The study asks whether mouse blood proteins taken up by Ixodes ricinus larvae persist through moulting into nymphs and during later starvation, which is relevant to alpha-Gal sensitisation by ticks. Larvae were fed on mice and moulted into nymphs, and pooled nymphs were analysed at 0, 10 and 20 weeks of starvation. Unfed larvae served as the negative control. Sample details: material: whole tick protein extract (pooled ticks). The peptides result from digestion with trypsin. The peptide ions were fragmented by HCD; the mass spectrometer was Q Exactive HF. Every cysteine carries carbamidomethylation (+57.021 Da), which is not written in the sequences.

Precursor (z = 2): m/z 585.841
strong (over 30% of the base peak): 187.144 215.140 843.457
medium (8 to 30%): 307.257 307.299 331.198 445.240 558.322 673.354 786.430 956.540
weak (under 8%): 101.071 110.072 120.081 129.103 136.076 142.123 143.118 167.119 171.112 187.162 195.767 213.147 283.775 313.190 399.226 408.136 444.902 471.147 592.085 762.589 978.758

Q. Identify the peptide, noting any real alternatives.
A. TIIGIDINPSK (confident)

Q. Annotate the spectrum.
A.
mz,ion
129.103,y1-H2O
143.118,int IG-CO
171.112,int IG
187.144,a2
215.140,b2
313.190,y3-H2O
331.198,y3
399.226,int IGID
445.240,y4
558.322,y5
673.354,y6
786.430,y7
843.457,y8
956.540,y9

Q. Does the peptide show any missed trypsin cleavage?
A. There are none.

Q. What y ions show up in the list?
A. y3, y4, y5, y6, y7, y8 and y9.

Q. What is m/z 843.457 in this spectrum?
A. The peak at m/z 843.457 is y8: the last 8 residues (GIDINPSK), charge 1+.